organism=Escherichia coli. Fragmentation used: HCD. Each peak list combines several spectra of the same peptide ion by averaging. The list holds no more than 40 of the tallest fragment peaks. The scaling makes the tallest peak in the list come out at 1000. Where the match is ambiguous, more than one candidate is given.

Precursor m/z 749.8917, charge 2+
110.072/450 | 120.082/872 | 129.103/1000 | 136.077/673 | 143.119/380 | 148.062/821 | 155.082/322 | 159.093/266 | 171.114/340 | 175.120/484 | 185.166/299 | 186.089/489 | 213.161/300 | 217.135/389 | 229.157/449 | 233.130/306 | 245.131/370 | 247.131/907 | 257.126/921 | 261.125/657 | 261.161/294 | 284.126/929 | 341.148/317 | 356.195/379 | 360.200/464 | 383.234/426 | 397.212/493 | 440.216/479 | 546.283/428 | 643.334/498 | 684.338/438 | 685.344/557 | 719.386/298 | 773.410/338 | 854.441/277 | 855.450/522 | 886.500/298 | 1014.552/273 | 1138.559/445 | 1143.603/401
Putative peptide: (+43.01)-AAAVEQLQVWGQR (prob. 0.99)
Modifications: carbamylation on the N-terminus | Monoisotopic mass: 1497.7688 Da | Explained intensity: 26% | Bond coverage: 10 of 12 | Protein: Signal recognition particle receptor FtsY (ftsY, P10121) | Position in protein: 334-346 | Organism: Escherichia coli | Residues the ladder does not order: A1-A2, G11-Q12
Fragment ions: y1 = 175.12 | y3 = 360.20 | y4 = 546.28 | y6 = 773.41 | y7 = 886.50 | y8 = 1014.55 | y9 = 1143.60 | b2 = 186.09 | b3 = 257.13 | b4 = 356.20 | b8 = 854.44 | imm W = 159.09